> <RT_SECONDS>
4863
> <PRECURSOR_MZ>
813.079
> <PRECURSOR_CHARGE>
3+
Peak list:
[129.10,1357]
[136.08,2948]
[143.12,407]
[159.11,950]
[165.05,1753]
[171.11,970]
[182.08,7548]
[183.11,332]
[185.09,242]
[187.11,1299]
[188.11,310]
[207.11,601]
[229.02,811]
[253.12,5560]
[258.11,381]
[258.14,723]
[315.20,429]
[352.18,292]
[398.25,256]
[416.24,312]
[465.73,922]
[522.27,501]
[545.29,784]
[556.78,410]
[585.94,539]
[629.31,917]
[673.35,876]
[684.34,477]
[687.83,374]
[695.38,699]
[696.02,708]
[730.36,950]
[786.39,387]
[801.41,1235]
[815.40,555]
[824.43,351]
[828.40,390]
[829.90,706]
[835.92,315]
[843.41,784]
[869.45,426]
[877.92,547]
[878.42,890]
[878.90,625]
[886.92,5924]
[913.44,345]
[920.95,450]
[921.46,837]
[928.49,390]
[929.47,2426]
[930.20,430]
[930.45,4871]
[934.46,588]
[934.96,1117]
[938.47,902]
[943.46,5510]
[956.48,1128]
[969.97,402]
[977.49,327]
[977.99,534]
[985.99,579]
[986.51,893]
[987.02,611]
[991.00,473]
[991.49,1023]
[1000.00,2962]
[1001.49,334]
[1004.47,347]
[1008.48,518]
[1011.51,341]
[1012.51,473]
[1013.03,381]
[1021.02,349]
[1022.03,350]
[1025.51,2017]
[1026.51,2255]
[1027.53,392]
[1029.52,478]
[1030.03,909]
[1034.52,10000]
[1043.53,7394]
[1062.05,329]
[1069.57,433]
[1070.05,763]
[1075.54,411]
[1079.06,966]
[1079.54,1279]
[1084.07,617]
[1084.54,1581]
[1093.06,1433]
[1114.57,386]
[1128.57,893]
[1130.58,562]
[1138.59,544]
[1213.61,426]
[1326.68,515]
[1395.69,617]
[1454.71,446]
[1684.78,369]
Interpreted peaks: 182.08 y1, 253.12 y2, 352.18 y3, 315.20 b3, 416.24 b4, 545.29 b5, 673.35 b6, 730.36 b7, 801.41 b8, 930.45 b9, 465.73 b9^2+, 1043.53 b10, 522.27 b10^2+, 1130.58 b11, 829.90 b15^2+, 886.92 b16^2+, 943.46 b17^2+, 1000.00 b18^2+, 1093.06 b20^2+, 1128.57 b21^2+, 938.47 y17-NH3^2+, 398.25 b4-H2O, 913.44 b9-NH3, 1025.51 b10-H2O, 1026.51 b10-NH3, 556.78 b11-H2O^2+, 877.92 b16-H2O^2+, 878.42 b16-NH3^2+, 934.46 b17-H2O^2+, 934.96 b17-NH3^2+, 991.00 b18-H2O^2+, 991.49 b18-NH3^2+, 1034.52 b19-H2O^2+, 1084.07 b20-H2O^2+, 1084.54 b20-NH3^2+, 143.12 VA-CO internal, 159.11 SV-CO internal, 171.11 VA internal, 187.11 SV internal, 258.14 SVA internal, 136.08 Imm-Y, 188.11 SV internal M+1
Sequence: KSVTEQGAELSNEERNLLSVAY
P(correct): 99%
Other possibilities: none close
PTMs: none
Molecular formula: C103H169N29O39
Monoisotopic mass: 2436.2132 Da
Matched intensity: 70%
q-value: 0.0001
From protein: 14-3-3 protein zeta/delta (YWHAZ, P63104)
Protein's organism: Homo sapiens

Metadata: organism=Homo sapiens. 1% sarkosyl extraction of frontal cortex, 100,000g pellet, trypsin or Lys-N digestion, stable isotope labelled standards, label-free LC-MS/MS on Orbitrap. Recorded for this sample: material: frontal cortex; clinical group: Alzheimer's disease. The protein sample was treated with Lys-N for digestion. Fragmentation by HCD; spectra measured on Orbitrap Eclipse.